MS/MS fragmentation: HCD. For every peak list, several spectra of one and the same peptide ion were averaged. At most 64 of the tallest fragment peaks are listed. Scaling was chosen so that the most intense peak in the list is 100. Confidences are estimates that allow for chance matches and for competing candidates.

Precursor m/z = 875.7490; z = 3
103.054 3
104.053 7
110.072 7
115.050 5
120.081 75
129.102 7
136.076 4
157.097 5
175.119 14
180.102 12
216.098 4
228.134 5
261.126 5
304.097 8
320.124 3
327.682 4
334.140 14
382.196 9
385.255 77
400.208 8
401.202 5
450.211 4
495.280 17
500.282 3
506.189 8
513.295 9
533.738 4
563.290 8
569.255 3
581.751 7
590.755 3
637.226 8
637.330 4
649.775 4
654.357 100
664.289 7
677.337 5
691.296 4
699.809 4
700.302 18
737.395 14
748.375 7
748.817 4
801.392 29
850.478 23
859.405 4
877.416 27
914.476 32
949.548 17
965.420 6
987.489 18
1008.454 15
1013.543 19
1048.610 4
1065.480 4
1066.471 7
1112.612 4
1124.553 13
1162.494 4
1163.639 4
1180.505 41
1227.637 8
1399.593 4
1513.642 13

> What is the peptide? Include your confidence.
[Acetyl]-ATPHIN[Deamidated]AEMGDFADVVLM[Oxidation]PGDPLR
How sure: 99%

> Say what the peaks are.
654.357 → y6
385.255 → y3
120.081 → F immonium
1180.505 → b11
914.476 → y8
801.392 → y7
877.416 → b8
850.478 → y8-CH4SO
1013.543 → y9
949.548 → y9-CH4SO
1008.454 → b9
737.395 → y7-CH4SO
175.119 → y1
334.140 → internal-DFA
1513.642 → b14
304.097 → internal-MGD
1227.637 → y11
110.072 → H immonium
664.289 → b12 2+
104.053 → M immonium
581.751 → b11-H2O 2+
748.375 → b7
401.202 → y7 2+
677.337 → b6
261.126 → internal-LM[Oxidation]
699.809 → b13 2+
748.817 → b14-NH3 2+
1163.639 → y11-CH4SO
216.098 → b4-H2O 2+
1048.610 → y10-CH4SO
1065.480 → b10
859.405 → b8-H2O
1162.494 → b11-H2O
691.296 → b13-NH3 2+
327.682 → y6 2+
1112.612 → y10
637.330 → y6-NH3
590.755 → b11 2+
320.124 → internal-GDF
500.282 → y4

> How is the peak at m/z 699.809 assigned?
What appears at m/z 699.809 is b13 2+, namely the first 13 residues (ATPHINAEMGDFA), charge 2+.

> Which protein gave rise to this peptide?
Purine nucleoside phosphorylase DeoD-type (deoD, P0ABP8), residues 2 to 25.